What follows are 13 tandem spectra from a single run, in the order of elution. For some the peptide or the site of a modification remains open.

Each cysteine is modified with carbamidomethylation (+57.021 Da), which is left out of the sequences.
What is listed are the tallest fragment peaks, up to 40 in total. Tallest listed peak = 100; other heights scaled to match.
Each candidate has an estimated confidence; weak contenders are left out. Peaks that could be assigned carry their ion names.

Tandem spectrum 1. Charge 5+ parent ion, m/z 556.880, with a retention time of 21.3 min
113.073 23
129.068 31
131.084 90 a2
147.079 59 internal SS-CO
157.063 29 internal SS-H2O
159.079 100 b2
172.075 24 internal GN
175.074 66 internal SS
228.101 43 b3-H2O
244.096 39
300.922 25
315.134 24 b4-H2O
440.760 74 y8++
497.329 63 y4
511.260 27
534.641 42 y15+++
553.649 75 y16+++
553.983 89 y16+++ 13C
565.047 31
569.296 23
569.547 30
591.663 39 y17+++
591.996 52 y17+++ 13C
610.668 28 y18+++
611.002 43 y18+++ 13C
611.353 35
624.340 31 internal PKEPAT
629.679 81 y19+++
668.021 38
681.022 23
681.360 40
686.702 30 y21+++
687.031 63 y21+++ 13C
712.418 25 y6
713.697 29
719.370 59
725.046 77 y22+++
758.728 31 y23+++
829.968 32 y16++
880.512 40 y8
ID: ASSSSSTN(+0.98)GNGGNGGGRPPKEPATNPPRK (long shot) or ASSSSSTNGNGGN(+0.98)GGGRPPKEPATNPPRK (long shot) or ASSSSSTNGN(+0.98)GGNGGGRPPKEPATNPPRK (long shot)

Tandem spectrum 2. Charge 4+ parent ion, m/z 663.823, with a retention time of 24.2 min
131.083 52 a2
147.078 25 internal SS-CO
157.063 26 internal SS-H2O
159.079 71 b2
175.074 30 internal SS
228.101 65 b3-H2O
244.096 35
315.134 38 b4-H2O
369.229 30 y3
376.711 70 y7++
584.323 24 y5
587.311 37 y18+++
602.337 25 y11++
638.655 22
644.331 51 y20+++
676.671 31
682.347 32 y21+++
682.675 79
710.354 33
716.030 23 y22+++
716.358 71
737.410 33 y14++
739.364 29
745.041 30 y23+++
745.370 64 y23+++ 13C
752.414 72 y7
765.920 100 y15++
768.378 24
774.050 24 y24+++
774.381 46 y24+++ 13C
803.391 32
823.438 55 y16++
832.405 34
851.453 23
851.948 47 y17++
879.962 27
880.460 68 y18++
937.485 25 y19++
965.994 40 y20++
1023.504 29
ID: ASSSSSTNGNGGN(+0.98)GGGRPPKEPATNPPR (very likely)

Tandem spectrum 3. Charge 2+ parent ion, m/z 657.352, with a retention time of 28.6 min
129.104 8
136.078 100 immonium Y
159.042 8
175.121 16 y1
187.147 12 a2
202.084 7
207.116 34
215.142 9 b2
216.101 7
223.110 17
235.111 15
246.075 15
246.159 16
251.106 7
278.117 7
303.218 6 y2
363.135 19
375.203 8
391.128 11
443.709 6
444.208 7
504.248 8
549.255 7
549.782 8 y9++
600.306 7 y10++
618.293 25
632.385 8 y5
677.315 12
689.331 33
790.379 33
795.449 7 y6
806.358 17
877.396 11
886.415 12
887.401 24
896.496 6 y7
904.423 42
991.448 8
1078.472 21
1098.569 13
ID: LTSDTYTVEKR as its M+1 isotope (near certain)

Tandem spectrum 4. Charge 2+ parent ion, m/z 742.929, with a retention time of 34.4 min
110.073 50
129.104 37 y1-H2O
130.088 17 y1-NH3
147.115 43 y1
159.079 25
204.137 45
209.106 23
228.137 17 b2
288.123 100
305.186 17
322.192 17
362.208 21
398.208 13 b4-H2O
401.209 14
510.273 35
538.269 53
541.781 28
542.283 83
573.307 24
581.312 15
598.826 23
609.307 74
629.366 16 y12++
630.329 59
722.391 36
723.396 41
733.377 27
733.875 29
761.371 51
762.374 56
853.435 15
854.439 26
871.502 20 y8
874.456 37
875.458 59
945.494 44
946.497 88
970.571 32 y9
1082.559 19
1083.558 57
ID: LNSTVVKPAN(+0.98)EAIK (likely)

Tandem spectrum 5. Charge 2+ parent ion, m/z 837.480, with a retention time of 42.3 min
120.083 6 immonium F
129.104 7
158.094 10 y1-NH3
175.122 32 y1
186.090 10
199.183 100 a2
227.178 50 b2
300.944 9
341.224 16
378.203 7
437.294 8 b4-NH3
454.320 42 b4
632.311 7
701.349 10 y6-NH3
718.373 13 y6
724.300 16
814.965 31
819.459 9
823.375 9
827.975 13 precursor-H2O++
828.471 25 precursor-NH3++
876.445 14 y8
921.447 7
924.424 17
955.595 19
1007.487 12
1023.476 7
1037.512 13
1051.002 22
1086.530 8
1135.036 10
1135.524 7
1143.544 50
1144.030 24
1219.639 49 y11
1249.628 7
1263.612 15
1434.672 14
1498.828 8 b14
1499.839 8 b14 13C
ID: IIARPFVGTPGNFQR as its M+1 isotope (very likely)

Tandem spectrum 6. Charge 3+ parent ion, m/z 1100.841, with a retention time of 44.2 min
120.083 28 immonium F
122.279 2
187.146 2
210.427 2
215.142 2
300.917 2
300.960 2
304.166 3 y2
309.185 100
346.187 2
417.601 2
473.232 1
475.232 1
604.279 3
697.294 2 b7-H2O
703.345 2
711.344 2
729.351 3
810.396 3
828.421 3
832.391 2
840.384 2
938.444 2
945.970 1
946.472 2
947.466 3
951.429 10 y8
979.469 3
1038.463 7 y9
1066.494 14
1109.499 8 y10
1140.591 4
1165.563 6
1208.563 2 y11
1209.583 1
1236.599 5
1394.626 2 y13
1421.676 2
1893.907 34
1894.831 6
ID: EDINN(+0.98)GAISM(+15.99)NGEKVESVDAVASPSNSFDER as its M+2 isotope (toss-up) or EDINNGAISM(+15.99)N(+0.98)GEKVESVDAVASPSNSFDER as its M+2 isotope (long shot) or EDIN(+0.98)NGAISM(+15.99)NGEKVESVDAVASPSNSFDER as its M+2 isotope (long shot)

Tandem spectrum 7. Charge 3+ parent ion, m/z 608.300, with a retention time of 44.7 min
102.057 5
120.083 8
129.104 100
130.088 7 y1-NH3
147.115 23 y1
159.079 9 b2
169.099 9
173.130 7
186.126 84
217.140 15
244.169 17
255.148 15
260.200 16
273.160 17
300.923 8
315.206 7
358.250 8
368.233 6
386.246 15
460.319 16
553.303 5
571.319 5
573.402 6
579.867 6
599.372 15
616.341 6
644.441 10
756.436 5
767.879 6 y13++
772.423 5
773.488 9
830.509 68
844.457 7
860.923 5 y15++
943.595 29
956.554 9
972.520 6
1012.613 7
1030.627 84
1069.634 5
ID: TGEN(+0.98)DTIKNLMEAEQK as its M+1 isotope (long shot) or TGENDTIKN(+0.98)LMEAEQK as its M+1 isotope (long shot)

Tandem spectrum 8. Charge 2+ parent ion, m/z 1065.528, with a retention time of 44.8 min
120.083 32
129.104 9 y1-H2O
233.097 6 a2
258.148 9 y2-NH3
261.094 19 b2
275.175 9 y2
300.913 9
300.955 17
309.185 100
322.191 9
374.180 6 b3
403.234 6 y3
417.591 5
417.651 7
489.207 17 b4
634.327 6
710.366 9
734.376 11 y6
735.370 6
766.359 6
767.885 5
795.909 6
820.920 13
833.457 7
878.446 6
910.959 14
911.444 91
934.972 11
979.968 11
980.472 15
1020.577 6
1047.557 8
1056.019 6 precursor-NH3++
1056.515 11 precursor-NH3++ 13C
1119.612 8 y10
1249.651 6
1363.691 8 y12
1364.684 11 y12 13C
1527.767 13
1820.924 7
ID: MELDLYDETGKVTTEQQK as its M+2 isotope (very likely)

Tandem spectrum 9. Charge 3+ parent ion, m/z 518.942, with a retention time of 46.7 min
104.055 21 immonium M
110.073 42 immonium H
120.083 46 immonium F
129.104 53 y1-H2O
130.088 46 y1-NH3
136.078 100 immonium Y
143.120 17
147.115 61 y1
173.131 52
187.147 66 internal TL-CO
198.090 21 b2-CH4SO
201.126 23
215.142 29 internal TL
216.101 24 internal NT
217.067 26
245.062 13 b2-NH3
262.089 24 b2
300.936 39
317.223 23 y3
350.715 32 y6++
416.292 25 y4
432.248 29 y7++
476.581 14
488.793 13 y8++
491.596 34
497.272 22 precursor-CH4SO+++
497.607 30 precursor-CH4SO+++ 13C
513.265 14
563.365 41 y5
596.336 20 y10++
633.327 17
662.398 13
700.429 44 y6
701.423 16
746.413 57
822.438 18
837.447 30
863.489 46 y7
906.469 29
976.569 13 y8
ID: M(+15.99)NTNTLYHFVGIK as its M+1 isotope (near certain)

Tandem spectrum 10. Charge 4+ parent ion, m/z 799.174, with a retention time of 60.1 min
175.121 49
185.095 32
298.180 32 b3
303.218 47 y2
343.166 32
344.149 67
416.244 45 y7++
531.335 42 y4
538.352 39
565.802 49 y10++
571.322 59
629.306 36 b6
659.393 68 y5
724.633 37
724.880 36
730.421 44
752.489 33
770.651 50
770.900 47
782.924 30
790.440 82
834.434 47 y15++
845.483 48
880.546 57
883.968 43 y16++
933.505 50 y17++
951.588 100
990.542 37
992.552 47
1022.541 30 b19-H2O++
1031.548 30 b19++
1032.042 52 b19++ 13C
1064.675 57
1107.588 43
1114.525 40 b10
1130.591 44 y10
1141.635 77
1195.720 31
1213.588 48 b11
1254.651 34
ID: LPSPSM(+15.99)INEEVIVVAHDLTPSDTAQLDRK as its M+2 isotope (very likely)

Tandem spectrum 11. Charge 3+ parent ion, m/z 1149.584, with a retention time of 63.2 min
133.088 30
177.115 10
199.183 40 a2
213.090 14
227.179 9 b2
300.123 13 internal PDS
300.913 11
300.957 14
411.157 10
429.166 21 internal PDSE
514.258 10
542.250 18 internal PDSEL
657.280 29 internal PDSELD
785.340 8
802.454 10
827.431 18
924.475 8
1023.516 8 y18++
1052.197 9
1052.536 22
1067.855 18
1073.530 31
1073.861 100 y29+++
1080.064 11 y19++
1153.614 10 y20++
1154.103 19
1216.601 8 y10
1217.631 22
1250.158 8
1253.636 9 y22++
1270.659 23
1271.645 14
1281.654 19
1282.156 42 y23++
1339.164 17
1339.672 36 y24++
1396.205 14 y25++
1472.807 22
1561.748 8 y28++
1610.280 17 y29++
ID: LIPDSELDGAQ(+0.98)FIQAADALM(+15.99)LNEPLREEMAK as its M+1 isotope (very likely)

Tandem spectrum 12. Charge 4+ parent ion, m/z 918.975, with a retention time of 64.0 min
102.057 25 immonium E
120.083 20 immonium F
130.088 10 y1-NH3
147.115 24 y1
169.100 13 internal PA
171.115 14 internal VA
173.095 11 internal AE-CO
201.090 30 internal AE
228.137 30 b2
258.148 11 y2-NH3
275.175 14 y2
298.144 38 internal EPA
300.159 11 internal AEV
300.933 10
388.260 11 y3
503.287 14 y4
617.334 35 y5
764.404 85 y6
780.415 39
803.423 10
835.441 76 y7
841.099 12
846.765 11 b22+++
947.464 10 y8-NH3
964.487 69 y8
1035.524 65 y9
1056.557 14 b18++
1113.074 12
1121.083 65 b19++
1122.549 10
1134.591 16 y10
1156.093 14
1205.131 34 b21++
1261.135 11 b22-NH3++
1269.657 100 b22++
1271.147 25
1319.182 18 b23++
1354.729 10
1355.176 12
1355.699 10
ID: LNTDYVDTLLLHRPDTLMEPAEVAEAFNDLQK as its M+1 isotope (very likely)

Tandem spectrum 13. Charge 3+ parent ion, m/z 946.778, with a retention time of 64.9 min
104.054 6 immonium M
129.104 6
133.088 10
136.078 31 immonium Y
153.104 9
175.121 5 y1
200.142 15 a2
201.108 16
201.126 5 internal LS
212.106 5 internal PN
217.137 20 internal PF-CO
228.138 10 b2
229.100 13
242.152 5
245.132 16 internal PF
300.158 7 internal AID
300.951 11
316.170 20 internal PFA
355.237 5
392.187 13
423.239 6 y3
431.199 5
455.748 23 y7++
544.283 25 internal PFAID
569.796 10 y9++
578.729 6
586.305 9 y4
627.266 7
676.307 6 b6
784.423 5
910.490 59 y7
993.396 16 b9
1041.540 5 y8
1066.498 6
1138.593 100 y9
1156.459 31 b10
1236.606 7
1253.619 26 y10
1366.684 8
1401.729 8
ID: NLSDM(+15.99)VDSDYPFAIDPMPNLYFTR as its M+1 isotope (very likely)

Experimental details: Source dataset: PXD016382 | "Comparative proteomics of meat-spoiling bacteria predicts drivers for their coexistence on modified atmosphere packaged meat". Protease: trypsin. Measured on Q Exactive HF-X (HCD).